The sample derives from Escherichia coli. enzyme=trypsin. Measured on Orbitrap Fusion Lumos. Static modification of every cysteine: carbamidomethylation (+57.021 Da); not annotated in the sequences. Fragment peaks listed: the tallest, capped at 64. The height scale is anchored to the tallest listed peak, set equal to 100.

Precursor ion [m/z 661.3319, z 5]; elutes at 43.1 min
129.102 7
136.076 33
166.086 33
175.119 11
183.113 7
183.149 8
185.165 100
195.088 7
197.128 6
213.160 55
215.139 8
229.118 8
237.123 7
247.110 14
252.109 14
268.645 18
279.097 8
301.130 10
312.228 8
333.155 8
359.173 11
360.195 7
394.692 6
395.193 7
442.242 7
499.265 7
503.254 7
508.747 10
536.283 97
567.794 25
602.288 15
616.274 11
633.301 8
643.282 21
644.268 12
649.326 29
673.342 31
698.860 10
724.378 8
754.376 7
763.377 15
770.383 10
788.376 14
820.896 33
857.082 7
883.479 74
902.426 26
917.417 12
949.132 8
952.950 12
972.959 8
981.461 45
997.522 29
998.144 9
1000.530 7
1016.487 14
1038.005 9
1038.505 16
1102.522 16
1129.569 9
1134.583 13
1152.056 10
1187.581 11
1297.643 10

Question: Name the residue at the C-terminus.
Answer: R, that is, arginine.

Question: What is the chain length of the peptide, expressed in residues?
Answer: Residue count: 28.

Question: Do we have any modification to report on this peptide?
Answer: Yes, namely oxidation on M4.

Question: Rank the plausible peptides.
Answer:
1. VLVM(+15.99)YLGHAVELGTYDEVYHNPLHPYTR: 99%

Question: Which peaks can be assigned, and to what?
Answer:
| m/z | ion |
|---|---|
| 185.165 | a2 |
| 536.283 | y4 |
| 883.479 | y7 |
| 213.160 | b2 |
| 981.461 | y16(2+) |
| 820.896 | y13(2+) |
| 136.076 | immonium Y |
| 673.342 | y5 |
| 649.326 | y10(2+) |
| 997.522 | y8 |
| 902.426 | y14(2+) |
| 567.794 | y9(2+) |
| 268.645 | y4(2+) |
| 1102.522 | y18(2+) |
| 1038.505 | y17(2+)+i |
| 763.377 | y12(2+) |
| 247.110 | int VM(+15.99) |
| 252.109 | int HN |
| 1134.583 | y9 |
| 952.950 | y15(2+) |
| 175.119 | y1 |
| 1187.581 | y20(2+) |
| 698.860 | y11(2+) |
| 1297.643 | y10 |
| 1152.056 | y19(2+) |
| 301.130 | int YH |
| 1038.005 | y17(2+) |
| 279.097 | int YD |
| 312.228 | b3 |
| 229.118 | int VE |
| 499.265 | y8(2+) |
| 360.195 | int LVM(+15.99) |
| 1000.530 | b9 |
| 442.242 | y7(2+) |
| 754.376 | y12-H2O(2+) |
| 195.088 | int GH |

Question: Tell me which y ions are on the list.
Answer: y1, y4, y5, y7, y8, y9, y10, y11, y12, y13, y14, y15, y16, y17, y18, y19 and y20.

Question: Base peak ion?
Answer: The ion a2 gives the peak at m/z 185.165; it corresponds to the first 2 residues (VL), charge 1+, minus CO.

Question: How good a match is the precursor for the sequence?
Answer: The m/z calculates to 661.3319, so the error is 0.0 ppm.

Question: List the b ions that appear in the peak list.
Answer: b2, b3 and b9.